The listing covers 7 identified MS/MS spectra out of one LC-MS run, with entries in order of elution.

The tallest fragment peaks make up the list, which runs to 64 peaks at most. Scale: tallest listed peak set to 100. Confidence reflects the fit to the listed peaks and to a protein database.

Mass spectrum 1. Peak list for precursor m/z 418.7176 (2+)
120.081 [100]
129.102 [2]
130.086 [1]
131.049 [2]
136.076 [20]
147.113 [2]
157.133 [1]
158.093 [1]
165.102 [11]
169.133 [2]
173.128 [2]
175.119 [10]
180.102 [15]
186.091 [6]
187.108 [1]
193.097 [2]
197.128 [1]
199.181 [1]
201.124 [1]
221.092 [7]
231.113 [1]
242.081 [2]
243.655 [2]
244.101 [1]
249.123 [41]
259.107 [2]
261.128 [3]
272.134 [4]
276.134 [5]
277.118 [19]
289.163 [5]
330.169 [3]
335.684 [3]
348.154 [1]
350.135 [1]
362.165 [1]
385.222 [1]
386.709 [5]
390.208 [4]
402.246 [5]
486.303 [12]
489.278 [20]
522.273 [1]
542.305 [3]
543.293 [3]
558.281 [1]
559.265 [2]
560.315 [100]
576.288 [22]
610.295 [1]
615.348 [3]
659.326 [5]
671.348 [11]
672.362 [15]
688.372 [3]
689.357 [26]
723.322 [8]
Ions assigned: y1 +R = 175.119 | y2 +N = 289.163 | y3 +I = 402.246 | y4 +S = 489.278 | y5 +A = 560.315 | y6 +E = 689.357 | b2 +FE = 277.118 | b3 +A = 348.154 | y1-NH3 = 158.093 | y2-NH3 = 272.134 | y3-NH3 = 385.222 | y5-H2O = 542.305 | y5-NH3 = 543.293 | y6-H2O = 671.348 | b2-H2O = 259.107 | a2 = 249.123 | int SI-CO = 173.128 | int SI = 201.124 | immonium F = 120.081
Possible peptides:
  FEASINR: 99%
Matched intensity: 67%; Measured neutral mass: 835.421 Da

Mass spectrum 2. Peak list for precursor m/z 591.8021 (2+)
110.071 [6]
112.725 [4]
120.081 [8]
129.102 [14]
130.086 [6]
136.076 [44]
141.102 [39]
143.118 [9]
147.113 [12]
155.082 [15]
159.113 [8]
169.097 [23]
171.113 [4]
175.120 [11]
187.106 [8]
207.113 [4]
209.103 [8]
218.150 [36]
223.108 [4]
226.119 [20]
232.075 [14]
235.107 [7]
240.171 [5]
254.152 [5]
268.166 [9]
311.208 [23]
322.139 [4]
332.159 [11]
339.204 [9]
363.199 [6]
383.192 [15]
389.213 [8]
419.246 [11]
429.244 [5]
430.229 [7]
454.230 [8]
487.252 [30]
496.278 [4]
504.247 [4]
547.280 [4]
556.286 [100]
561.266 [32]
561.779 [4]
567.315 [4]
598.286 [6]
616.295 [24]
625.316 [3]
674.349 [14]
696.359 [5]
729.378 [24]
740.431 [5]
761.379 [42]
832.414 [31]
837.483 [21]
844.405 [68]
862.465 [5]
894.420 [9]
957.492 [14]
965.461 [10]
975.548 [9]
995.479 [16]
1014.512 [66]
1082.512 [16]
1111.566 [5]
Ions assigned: y1 +K = 147.113 | y2 +A = 218.150 | y4 +PD = 430.229 | y5 +G = 487.252 | y6 +E = 616.295 | y7 +I = 729.378 | y8 +D = 844.405 | y9 +I = 957.492 | y10 +G = 1014.512 | y11 +P = 1111.566 | y11++ = 556.286 | b2 +AP = 169.097 | b3 +G = 226.119 | b4 +I = 339.204 | b5 +D = 454.230 | b6 +I = 567.315 | b7 +E = 696.359 | b10 +GPD = 965.461 | y1-H2O = 129.102 | y1-NH3 = 130.086 | y6-H2O = 598.286 | y11-H2O++ = 547.280 | b9-H2O = 832.414 | a2 = 141.102 | a4 = 311.208 | int GI-CO = 143.118 | int PG = 155.082 | int GI = 171.113 | int PGI = 268.166 | int PGID = 383.192 | int PGIDI = 496.278 | int PGIDIE = 625.316
Possible peptides:
  APGIDIEGPDAK: 99%
Matched intensity: 65%; Measured neutral mass: 1181.590 Da

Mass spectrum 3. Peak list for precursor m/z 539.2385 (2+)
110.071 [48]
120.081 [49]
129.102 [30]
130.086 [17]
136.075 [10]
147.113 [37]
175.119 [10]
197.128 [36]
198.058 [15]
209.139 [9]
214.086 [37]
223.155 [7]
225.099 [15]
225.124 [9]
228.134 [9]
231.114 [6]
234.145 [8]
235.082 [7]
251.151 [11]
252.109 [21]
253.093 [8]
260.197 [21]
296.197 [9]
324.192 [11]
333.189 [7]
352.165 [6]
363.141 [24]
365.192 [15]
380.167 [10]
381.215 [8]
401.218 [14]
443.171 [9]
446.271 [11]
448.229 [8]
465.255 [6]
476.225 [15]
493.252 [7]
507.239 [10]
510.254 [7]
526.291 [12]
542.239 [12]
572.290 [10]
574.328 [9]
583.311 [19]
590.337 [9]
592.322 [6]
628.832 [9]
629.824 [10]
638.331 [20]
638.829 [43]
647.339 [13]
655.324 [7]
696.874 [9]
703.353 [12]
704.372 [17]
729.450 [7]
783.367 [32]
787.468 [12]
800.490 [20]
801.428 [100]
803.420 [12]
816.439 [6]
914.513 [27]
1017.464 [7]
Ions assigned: y1 +K = 147.113 | y2 +S = 234.145 | y3 +F = 381.215 | y4 +E = 510.254 | y6 +C(cam)L = 783.367 | y1-H2O = 129.102 | y1-NH3 = 130.086 | b2-CH4SO = 231.114 | parent-CH4SO++ = 507.239 | immonium F = 120.081
Possible peptides:
  FM(ox)C(cam)LEFSK: 99%
Matched intensity: 20%; Measured neutral mass: 1076.462 Da
Likely co-fragmented peptide: DHVYLQLHHLPPQQLASR (4+), giving y1 = 175.119 | b2 = 253.093 | y3 = 333.189 | b3 = 352.165 | y4 = 446.271 | y5 = 574.328

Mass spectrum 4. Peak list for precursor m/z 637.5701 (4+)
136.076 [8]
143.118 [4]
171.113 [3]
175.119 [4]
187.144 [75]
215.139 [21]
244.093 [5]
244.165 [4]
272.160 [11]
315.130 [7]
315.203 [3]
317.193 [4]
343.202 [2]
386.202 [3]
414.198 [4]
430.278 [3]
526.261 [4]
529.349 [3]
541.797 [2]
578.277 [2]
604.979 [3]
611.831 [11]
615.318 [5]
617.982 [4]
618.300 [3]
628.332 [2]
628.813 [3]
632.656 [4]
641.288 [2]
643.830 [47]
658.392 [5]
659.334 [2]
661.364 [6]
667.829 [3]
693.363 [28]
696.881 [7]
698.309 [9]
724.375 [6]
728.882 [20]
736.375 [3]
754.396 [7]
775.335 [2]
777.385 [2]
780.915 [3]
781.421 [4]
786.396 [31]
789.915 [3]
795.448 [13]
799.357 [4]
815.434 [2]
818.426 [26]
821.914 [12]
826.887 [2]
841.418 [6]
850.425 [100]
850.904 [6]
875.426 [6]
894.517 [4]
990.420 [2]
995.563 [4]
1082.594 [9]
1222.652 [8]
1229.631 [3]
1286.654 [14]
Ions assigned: y1 +R = 175.119 | y4 +STY = 526.261 | y5 +D = 641.288 | y6 +G = 698.309 | y7 +T = 799.357 | b2 +GL = 171.113 | b11++ = 618.300 | b12++ +V = 667.829 | b13++ +L = 724.375 | b14++ +L = 780.915 | b15-H2O++ = 815.434 | a2 = 143.118 | immonium Y = 136.076 | b14++ 13C = 781.421
Possible peptides:
  GLSNHFQVNHTVLLSTTGDSTYR: 90%
Matched intensity: 9%; Measured neutral mass: 2546.251 Da

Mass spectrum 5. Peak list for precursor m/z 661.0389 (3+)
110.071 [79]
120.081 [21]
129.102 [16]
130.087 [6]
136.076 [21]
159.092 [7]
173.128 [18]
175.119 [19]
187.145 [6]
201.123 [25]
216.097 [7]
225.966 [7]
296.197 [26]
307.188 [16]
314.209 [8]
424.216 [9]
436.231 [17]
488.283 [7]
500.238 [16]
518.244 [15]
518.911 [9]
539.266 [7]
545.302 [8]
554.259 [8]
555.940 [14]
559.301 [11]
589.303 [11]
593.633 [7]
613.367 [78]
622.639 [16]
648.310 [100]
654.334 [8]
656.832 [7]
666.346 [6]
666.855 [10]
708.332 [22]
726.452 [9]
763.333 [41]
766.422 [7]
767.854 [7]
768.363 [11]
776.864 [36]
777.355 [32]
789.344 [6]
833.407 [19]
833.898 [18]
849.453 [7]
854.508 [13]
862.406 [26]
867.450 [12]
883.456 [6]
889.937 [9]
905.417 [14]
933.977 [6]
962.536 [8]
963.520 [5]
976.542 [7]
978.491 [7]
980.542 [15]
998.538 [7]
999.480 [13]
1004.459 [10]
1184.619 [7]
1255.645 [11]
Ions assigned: y1 +R = 175.119 | y5 = 613.367 | y5++ = 307.188 | y6 +I = 726.452 | y8 +GA = 854.508 | b11 = 1184.619 | b12 +A = 1255.645 | b9-H2O = 980.542
Possible peptides:
  KLQTLDLGEEGAIPLEVR: 90%
Matched intensity: 16%; Measured neutral mass: 1980.095 Da

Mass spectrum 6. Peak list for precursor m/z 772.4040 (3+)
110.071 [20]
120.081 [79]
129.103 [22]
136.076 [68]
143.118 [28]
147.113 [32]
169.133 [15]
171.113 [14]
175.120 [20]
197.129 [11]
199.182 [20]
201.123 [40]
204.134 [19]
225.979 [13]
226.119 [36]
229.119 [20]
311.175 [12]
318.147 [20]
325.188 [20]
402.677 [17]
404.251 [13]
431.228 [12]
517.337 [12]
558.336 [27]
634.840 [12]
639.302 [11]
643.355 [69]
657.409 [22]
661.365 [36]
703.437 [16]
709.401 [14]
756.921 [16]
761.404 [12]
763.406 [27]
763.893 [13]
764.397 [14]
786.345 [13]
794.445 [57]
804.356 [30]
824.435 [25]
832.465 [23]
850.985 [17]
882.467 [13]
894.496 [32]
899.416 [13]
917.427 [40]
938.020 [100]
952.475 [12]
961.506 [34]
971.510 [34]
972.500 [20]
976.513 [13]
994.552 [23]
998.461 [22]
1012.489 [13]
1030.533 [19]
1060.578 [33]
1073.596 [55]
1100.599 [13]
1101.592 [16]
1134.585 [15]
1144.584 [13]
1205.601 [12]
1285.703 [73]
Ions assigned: y1 +K = 147.113 | y2 +G = 204.134 | y4 +SI = 404.251 | y5 +L = 517.337 | y7 +SV = 703.437 | y10 +VEE = 1060.578 | y12 +PQ = 1285.703 | y12++ = 643.355 | b2 +EV = 229.119 | b7 = 804.356 | b8 +L = 917.427 | y1-H2O = 129.103 | y12-NH3++ = 634.840 | b6-H2O = 639.302 | b7-H2O = 786.345 | b8-H2O = 899.416 | a2 = 201.123 | int IGM(ox) = 318.147 | int PQV = 325.188
Possible peptides:
  EVEEIGM(ox)LLPQVEESVLSIGK: 99%
Matched intensity: 31%; Measured neutral mass: 2314.190 Da
Likely co-fragmented peptide: EPMIGVNQELAYFYPELFR (3+), giving y1 = 175.120 | y5 = 661.365 | y6 = 824.435 | b9 = 998.461 | y9 = 1205.601

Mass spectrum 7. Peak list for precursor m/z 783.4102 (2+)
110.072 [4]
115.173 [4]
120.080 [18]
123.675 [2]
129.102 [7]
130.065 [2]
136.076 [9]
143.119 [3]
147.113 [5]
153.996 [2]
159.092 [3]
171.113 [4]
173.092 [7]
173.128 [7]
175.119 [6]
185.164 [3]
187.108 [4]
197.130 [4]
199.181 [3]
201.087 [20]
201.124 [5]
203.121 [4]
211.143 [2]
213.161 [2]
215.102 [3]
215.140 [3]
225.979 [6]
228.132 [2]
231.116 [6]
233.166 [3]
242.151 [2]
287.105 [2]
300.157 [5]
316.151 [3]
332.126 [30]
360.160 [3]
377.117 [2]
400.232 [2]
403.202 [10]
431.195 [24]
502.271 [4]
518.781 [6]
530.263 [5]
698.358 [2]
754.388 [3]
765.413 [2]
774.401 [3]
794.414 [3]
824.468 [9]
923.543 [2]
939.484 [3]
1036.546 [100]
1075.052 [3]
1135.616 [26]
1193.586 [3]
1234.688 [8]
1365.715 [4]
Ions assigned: y1 +R = 175.119 | y6 = 824.468 | y7 +D = 939.484 | y8 +P = 1036.546 | y8++ = 518.781 | y9 +V = 1135.616 | y10 +V = 1234.688 | y11 +M = 1365.715 | b2 +AE = 201.087 | b3 +M = 332.126 | b4 +V = 431.195 | b5 +V = 530.263 | a2 = 173.092 | a4 = 403.202 | a5 = 502.271 | parent-H2O++ = 774.401 | int VP = 197.130 | int MV-CO = 203.121 | int MV = 231.116 | int EMV = 360.160 | immonium F = 120.080
Possible peptides:
  AEMVVPDFLELFR: 90%
Matched intensity: 71%; Measured neutral mass: 1564.806 Da

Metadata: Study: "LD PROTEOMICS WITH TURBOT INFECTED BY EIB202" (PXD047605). Source species: Scophthalmus maximus. Conditions of this sample: material: liver lipid droplets; time: 48 hours post-injection; treatment: PBS injection (control). Digested with trypsin. Tandem mass spectra were obtained on Q Exactive HF by means of HCD fragmentation.